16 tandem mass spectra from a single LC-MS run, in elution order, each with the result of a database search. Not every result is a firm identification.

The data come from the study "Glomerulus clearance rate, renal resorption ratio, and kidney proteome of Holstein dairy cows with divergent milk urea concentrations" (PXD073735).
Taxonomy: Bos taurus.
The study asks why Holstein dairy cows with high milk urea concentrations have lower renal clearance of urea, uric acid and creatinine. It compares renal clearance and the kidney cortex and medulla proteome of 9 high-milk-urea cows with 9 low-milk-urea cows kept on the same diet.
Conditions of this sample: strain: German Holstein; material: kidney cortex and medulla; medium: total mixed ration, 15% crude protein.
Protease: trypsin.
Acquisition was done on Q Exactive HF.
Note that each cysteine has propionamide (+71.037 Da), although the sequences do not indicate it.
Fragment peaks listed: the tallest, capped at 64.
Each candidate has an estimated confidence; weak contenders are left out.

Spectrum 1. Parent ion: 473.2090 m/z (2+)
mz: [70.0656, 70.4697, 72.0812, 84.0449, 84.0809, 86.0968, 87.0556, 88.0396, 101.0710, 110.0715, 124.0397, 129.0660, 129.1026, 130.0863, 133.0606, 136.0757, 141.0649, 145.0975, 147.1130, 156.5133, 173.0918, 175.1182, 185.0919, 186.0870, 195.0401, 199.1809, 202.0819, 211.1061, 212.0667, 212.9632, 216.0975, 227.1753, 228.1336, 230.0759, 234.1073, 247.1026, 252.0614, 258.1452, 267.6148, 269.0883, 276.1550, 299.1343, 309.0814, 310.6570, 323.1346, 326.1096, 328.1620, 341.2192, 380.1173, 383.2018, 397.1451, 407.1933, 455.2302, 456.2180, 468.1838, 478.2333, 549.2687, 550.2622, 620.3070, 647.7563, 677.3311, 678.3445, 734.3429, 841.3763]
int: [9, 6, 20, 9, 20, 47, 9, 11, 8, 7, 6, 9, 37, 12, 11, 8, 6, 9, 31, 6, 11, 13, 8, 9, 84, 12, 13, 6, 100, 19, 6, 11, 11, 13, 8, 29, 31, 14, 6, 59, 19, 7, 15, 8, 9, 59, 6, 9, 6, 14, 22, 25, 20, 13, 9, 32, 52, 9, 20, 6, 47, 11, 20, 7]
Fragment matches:
147.1130 y1 +K
276.1550 y2 +E
407.1933 y3 +M
478.2333 y4 +A
549.2687 y5 +A
620.3070 y6 +A
310.6570 y6++
677.3311 y7 +G
734.3429 y8 +G
212.0667 b2 +N[Ammonia-loss]N
269.0883 b3 +G
326.1096 b4 +G
397.1451 b5 +A
468.1838 b6 +A
129.1026 y1-H2O
130.0863 y1-NH3
258.1452 y2-H2O
195.0401 b2-NH3
252.0614 b3-NH3
309.0814 b4-NH3
380.1173 b5-NH3
101.0710 internal GA-CO
129.0660 internal GA
186.0870 internal GGA
84.0449 immonium E-H2O
84.0809 immonium K-NH3
87.0556 immonium N
Peptide: N[Ammonia-loss]NGGAAAMEK, probability 35%; alternatively NN[Ammonia-loss]GGAAAMEK, probability 35%
These differ only in where the modification sits.

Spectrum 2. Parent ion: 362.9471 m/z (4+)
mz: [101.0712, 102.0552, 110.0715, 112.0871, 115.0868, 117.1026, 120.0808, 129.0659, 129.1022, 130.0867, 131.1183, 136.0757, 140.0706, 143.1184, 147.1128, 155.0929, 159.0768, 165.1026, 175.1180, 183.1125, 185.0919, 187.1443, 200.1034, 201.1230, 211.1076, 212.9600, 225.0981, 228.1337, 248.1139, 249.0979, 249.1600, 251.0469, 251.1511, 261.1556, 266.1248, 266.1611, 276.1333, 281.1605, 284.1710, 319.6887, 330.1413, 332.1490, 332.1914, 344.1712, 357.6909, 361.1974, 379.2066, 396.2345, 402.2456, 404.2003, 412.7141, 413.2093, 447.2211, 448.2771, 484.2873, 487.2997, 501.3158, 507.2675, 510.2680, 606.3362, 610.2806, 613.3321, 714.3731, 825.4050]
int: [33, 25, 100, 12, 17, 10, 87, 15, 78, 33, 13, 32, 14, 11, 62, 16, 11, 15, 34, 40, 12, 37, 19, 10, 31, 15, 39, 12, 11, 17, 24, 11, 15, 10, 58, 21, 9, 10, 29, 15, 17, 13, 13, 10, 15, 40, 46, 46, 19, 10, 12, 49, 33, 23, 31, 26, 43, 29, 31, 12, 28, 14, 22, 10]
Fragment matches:
147.1128 y1 +K
284.1710 y2 +H
484.2873 y4 +SL
613.3321 y5 +E
714.3731 y6 +T
357.6909 y6++
266.1248 b2 +HQ
379.2066 b3 +L
507.2675 b4 +Q
606.3362 b5 +V
129.1022 y1-H2O
130.0867 y1-NH3
266.1611 y2-H2O
825.4050 y7-NH3
412.7141 y7-H2O++
413.2093 y7-NH3++
248.1139 b2-H2O
249.0979 b2-NH3
361.1974 b3-H2O
101.0712 immonium Q
102.0552 immonium E
110.0715 immonium H
Peptide: HQLQVQTESLHK via the M+1 peak, probability 99%

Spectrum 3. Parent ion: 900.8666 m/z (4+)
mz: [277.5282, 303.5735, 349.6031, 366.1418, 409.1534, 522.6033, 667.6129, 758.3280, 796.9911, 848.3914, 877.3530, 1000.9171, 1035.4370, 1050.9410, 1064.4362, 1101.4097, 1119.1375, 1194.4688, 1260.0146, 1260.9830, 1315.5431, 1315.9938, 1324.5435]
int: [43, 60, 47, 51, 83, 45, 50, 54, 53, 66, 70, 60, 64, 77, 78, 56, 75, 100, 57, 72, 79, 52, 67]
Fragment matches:
848.3914 y6
1050.9410 y20++
758.3280 y22+++ +GD
1194.4688 y23++ +N[Deamidated]
1260.0146 y24++ +M
409.1534 b3 +NMY
1324.5435 y12-H2O
1315.5431 y25-NH3++
Peptide: NMYSGGENVQMN[Deamidated]GDTPHDGGHGGGGHADCEELQR via the M+2 peak, probability 55%

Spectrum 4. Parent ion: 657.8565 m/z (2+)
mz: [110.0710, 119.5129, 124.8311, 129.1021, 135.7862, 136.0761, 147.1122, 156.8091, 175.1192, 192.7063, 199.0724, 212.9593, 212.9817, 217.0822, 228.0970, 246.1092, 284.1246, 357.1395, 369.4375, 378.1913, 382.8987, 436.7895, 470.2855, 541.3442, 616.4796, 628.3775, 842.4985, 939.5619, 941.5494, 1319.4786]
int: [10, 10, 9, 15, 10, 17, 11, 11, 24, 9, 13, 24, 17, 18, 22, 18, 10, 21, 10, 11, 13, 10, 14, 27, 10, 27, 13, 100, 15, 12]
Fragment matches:
175.1192 y1 +R
541.3442 y5
628.3775 y6 +S
842.4985 y8 +TL
939.5619 y9 +P
470.2855 y9++
246.1092 b3 +TGS
228.0970 b3-H2O
357.1395 b4-H2O
199.0724 internal SE-H2O
217.0822 internal SE
Peptide: TGSEPTLSPAVVR via the M+1 peak, probability 99%

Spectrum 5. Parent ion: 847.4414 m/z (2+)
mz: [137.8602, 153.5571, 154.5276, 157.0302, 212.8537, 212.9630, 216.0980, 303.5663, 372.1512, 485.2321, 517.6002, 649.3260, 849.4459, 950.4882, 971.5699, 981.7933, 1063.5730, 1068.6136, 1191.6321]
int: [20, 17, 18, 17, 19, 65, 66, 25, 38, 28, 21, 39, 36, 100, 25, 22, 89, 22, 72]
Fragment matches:
649.3260 y6
849.4459 y8 +SL
950.4882 y9 +T
1063.5730 y10 +I
1191.6321 y11 +Q
216.0980 b2 +NT
372.1512 b4-H2O
485.2321 b5-H2O
Peptide: NTSSLQITSLANSTTR, probability 90%

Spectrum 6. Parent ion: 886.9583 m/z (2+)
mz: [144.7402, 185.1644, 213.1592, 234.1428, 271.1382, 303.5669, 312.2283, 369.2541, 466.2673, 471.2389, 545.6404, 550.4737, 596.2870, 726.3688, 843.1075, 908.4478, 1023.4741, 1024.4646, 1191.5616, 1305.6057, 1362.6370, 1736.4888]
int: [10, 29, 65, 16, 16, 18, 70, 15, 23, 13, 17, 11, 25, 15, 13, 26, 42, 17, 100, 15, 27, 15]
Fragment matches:
234.1428 y2 +SK
908.4478 y8
1023.4741 y9 +N[Deamidated]
1191.5616 y11 +PA
596.2870 y11++
1305.6057 y12 +N
1362.6370 y13 +G
213.1592 b2 +VI
312.2283 b3 +V
185.1644 a2
271.1382 internal VGN
Peptide: VIVVGNPAN[Deamidated]TNCLTASK, probability 95%

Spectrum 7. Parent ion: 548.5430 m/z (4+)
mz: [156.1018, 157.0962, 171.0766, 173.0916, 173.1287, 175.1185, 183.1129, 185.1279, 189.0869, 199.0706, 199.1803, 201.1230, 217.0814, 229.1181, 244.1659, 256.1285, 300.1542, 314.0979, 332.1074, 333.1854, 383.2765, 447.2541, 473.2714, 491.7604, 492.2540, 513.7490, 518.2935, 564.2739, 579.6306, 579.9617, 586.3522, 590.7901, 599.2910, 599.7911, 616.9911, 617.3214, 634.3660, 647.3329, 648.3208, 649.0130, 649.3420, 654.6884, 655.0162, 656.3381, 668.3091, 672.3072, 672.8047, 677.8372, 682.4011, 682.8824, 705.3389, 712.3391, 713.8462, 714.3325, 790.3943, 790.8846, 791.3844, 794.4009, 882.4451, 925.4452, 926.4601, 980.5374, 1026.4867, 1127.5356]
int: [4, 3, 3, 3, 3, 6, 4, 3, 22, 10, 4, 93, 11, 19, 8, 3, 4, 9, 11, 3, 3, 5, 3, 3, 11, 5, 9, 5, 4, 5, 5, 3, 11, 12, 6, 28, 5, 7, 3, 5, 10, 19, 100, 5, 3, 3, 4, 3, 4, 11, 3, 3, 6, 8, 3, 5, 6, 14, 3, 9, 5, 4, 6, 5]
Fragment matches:
175.1185 y1 +R
333.1854 y3 +SA
599.2910 y5 +EH
492.2540 y8++ +LRN[Deamidated]
677.8372 y11++ +LEE
790.8846 y13++ +PE
579.6306 y14+++ +R
617.3214 y15+++ +L
655.0162 y16+++ +L
229.1181 b2 +DI
649.3420 b16+++
201.1230 a2
383.2765 internal LLR
579.9617 y14+++ 13C
791.3844 y13++ 13C
Peptide: DILLRPELEELRN[Deamidated]EHSAR, probability 95%

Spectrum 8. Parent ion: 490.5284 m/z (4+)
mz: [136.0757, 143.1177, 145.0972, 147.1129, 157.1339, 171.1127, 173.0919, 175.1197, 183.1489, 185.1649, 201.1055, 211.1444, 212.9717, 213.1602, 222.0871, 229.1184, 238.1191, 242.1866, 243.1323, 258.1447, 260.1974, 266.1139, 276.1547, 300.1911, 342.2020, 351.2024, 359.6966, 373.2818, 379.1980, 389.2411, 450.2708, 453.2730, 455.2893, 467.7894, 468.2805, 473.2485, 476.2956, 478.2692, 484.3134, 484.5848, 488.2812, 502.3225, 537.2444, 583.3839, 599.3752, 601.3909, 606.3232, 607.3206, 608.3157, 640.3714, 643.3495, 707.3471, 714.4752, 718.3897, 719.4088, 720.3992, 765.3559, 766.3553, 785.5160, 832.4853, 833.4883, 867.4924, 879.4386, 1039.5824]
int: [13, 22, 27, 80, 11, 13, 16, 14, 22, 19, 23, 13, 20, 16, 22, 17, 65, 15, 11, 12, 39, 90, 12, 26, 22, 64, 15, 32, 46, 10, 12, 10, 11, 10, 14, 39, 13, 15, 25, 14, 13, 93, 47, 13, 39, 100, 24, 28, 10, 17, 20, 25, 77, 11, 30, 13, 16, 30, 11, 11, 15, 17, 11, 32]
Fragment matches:
175.1197 y1 +R
537.2444 y5
707.3471 y7 +GL
173.0919 b2 +TA
1039.5824 b11
473.2485 y5-CH4SO
643.3495 y7-CH4SO
145.0972 a2
Peptide: TALGRPISSVGVLGLGTM[Oxidation]GR via the M+1 peak, probability 55%

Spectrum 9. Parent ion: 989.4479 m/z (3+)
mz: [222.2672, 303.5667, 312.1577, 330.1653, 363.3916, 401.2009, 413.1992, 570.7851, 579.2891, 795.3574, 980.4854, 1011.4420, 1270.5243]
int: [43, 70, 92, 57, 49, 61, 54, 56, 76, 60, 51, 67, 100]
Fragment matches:
579.2891 y5
795.3574 y7 +TN[Deamidated]
1011.4420 y9 +SE
1270.5243 y12 +GSD
330.1653 b3 +ESL
401.2009 b4 +A
980.4854 b11
312.1577 b3-H2O
Peptide: ESLAPGPDAAAADELSSLGSDSETN[Deamidated]GFAER via the M+1 peak, probability 60%

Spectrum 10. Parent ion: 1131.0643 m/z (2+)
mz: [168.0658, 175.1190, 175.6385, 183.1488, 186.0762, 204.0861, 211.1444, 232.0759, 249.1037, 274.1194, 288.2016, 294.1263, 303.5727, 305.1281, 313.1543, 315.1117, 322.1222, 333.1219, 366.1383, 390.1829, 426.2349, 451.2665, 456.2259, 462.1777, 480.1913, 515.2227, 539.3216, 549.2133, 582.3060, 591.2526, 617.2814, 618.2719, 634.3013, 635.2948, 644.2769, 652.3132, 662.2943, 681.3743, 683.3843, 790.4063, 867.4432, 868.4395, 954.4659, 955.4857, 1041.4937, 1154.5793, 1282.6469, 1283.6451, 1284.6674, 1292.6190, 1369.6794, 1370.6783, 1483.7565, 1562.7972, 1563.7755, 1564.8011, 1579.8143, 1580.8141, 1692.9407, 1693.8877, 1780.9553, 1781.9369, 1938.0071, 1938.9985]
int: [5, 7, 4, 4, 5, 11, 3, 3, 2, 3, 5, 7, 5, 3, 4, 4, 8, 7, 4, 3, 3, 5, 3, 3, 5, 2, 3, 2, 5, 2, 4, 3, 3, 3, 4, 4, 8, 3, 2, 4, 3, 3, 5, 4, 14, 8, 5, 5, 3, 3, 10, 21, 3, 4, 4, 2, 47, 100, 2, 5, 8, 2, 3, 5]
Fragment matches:
175.1190 y1 +R
288.2016 y2 +L
451.2665 y3 +Y
582.3060 y4 +M
681.3743 y5 +V
867.4432 y7 +GE
954.4659 y8 +S
1041.4937 y9 +S
1154.5793 y10 +L
1282.6469 y11 +Q
1369.6794 y12 +S
1579.8143 y14 +PI
790.4063 y14++
1938.0071 y18
322.1222 b2 +FC
480.1913 b4 +GT
1562.7972 y14-NH3
462.1777 b4-H2O
549.2133 b5-H2O
662.2943 b6-H2O
294.1263 a2
315.1117 internal CGT-H2O
333.1219 internal CGT
426.2349 internal PISQ
539.3216 internal PISQL
868.4395 y7 13C
1283.6451 y11 13C
1370.6783 y12 13C
1580.8141 y14 13C
1938.9985 y18 13C
Peptide: FCGTSLPISQLSSGEVMYLR via the M+2 peak, probability 95%; alternatively FCGTSLPISQ[Deamidated]LSSGEVMYLR via the M+1 peak, probability 5%
The 1 Da shift has two readings: isotope or deamidation.

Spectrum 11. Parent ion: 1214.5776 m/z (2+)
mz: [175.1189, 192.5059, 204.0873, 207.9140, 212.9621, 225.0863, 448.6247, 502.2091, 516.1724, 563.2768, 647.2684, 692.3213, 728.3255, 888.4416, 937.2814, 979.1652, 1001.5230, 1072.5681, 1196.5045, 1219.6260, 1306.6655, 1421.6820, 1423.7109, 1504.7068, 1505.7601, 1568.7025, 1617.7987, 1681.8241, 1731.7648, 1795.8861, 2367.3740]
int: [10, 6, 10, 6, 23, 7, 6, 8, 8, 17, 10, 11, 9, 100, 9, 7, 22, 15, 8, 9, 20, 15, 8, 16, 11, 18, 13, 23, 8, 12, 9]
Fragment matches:
175.1189 y1 +R
563.2768 y5
692.3213 y6 +E
888.4416 y8 +PV
1001.5230 y9 +L
1072.5681 y10 +A
1219.6260 y11 +F
1306.6655 y12 +S
1421.6820 y13 +D
1568.7025 y14 +M[Oxidation]
1681.8241 y15 +I
502.2091 b5
1617.7987 y15-CH4SO
728.3255 b7-H2O
Peptide: VDGETMIIM[Oxidation]DSFALPVEGTETR via the M+1 peak, probability 99%

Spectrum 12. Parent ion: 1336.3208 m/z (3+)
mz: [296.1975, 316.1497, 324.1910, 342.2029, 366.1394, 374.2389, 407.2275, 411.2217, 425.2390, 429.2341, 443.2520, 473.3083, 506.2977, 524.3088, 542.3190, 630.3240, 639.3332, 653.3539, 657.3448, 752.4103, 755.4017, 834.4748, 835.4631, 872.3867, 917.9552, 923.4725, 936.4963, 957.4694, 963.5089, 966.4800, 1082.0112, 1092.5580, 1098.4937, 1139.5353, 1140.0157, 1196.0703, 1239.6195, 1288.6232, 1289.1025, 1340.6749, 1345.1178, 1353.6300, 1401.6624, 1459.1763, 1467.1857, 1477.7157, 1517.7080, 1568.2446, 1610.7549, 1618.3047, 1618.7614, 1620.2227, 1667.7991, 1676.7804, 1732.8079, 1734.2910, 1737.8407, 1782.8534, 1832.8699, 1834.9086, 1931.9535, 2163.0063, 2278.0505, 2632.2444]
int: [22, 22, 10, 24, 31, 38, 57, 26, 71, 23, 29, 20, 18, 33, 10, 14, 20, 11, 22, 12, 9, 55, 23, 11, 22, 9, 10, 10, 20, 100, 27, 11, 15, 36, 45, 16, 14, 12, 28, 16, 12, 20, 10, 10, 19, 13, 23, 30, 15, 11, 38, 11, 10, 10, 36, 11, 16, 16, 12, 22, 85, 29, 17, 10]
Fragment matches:
374.2389 y3 +NLK
473.3083 y4 +V
834.4748 y7 +PTY
963.5089 y8 +E
1092.5580 y9 +E
1239.6195 y10 +F
1340.6749 y11 +T
1477.7157 y12 +H
1737.8407 y14 +PY
1834.9086 y15 +P
917.9552 y15++
1931.9535 y16 +P
966.4800 y16++
2163.0063 y18 +GC
1082.0112 y18++
2278.0505 y19 +N[Deamidated]
1139.5353 y19++
1196.0703 y20++ +L
1289.1025 y21++ +W
1353.6300 y22++ +E
1467.1857 y24++ +NL
1517.7080 y25++ +T
1568.2446 y26++ +T
1618.7614 y27++ +T
1732.8079 y29++ +DL
1832.8699 y31++ +TV
342.2029 b3 +EVL
443.2520 b4 +T
542.3190 b5 +V
657.3448 b6 +D
957.4694 y16-H2O++
1345.1178 y22-NH3++
1401.6624 y23-NH3++
324.1910 b3-H2O
425.2390 b4-H2O
524.3088 b5-H2O
639.3332 b6-H2O
752.4103 b7-H2O
1676.7804 b29-H2O++
316.1497 internal TVD
429.2341 internal LTVD
Peptide: EVLTVDLTTTNLEWLN[Deamidated]GCPPPYHTFEEPTYVNLK via the M+1 peak, probability 90%

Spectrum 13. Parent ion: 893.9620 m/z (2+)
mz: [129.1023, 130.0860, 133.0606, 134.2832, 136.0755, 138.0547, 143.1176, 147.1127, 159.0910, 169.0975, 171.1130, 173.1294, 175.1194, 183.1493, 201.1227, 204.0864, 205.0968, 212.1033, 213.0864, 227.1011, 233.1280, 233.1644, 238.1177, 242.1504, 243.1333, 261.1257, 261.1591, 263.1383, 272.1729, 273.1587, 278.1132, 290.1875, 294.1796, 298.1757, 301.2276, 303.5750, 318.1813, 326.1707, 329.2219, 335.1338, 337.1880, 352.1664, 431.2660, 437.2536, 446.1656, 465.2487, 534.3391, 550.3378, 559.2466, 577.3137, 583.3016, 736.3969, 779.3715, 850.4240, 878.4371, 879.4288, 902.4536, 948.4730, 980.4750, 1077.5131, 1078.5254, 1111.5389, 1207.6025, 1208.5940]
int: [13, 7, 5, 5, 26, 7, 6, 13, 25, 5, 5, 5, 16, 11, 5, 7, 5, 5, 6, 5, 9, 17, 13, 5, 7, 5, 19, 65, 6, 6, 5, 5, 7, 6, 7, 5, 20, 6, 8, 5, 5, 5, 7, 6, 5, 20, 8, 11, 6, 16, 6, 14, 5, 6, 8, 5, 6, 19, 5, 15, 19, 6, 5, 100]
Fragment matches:
175.1194 y1 +R
534.3391 y4 +VLF
736.3969 y6 +SD
948.4730 y8 +PD
1111.5389 y9 +Y
1208.5940 y10 +P
261.1591 b2 +FL
465.2487 b4 +FG
233.1644 a2
437.2536 a4
318.1813 internal LFG
431.2660 internal LFGI
136.0755 immonium Y
Peptide: FLFGIPYPDSDVLFR via the M+1 peak, probability 98%

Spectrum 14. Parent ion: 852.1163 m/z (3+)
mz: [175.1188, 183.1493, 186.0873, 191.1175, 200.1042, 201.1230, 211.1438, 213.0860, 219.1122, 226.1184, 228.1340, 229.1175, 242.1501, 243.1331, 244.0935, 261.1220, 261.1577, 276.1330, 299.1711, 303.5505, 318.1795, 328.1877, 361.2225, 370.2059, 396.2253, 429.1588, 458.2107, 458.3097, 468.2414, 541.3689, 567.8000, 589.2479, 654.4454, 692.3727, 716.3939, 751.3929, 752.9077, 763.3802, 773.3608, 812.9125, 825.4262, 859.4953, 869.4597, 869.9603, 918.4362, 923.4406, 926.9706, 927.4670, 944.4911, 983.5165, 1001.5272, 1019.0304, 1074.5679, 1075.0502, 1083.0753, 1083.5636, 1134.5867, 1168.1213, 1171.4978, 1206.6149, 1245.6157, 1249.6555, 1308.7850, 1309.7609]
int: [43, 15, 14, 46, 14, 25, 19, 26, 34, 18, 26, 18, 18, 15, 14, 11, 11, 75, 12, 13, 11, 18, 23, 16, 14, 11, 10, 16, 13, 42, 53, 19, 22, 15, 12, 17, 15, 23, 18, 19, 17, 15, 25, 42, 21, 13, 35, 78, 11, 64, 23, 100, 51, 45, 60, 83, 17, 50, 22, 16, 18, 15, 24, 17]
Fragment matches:
175.1188 y1 +R
458.3097 y4 +GLL
716.3939 y6 +EE
1134.5867 y9 +FRD
567.8000 y9++
763.3802 y12++ +YID
812.9125 y13++ +V
869.4597 y14++ +L
926.9706 y15++ +D
983.5165 y16++ +I
1019.0304 y17++ +A
1083.0753 y18++ +Q
1168.1213 y20++ +GL
219.1122 b2 +AF
276.1330 b3 +G
1074.5679 y18-NH3++
191.1175 a2
200.1042 internal QA
201.1230 internal ID-CO
229.1175 internal ID
242.1501 internal LQ
299.1711 internal GLQ
318.1795 internal FGL
328.1877 internal DLV
370.2059 internal GLQA
869.9603 y14++ 13C
927.4670 y15++ 13C
Peptide: AFGLQAIDLVYIDFRDEEGLLR via the M+1 peak, probability 99%

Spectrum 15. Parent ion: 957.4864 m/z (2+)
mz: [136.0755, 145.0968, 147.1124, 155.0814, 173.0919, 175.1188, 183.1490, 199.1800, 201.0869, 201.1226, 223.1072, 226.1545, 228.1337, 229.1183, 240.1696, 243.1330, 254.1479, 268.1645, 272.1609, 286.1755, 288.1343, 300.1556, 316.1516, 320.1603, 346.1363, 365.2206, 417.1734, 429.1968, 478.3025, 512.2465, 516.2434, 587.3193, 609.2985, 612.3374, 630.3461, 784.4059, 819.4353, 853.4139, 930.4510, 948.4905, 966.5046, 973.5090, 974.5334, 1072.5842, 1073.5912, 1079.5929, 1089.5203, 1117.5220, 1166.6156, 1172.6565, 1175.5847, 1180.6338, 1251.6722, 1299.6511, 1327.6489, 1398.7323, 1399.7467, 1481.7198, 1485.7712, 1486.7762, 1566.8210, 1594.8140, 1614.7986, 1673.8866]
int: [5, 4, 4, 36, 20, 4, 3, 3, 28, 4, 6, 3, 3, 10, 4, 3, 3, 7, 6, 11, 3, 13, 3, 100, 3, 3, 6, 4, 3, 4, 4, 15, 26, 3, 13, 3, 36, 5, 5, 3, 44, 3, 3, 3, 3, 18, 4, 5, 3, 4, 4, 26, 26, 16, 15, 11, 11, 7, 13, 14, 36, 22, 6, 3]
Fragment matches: no ion series assigned
Peptide: unknown

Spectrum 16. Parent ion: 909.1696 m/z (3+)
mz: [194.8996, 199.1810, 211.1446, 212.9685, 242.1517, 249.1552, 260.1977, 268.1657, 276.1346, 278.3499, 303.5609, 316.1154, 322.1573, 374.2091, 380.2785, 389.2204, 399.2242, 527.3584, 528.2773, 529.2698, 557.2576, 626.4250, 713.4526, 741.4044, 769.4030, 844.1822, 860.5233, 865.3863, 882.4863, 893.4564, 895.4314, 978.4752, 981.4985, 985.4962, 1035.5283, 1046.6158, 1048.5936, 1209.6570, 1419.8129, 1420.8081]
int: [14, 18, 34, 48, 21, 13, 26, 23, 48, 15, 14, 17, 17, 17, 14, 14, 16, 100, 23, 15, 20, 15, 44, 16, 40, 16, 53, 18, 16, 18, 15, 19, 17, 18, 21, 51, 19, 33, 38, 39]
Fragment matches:
260.1977 y2 +LK
527.3584 y5 +PAV
626.4250 y6 +V
713.4526 y7 +S
860.5233 y8 +F
1046.6158 y9 +W
1209.6570 y10 +Y
1419.8129 y12 +PL
242.1517 b2 +LQ
557.2576 b5 +EAN[Deamidated]
769.4030 b7 +LV
882.4863 b8 +I
211.1446 internal PL
268.1657 internal VPA
276.1346 internal FQ
316.1154 internal EAN[Deamidated]
374.2091 internal PLY
389.2204 internal IFQ
399.2242 internal AN[Deamidated]LV
1420.8081 y12 13C
Peptide: LQEAN[Deamidated]LVIFQFPLYWFSVPAVLK via the M+2 peak, probability 90%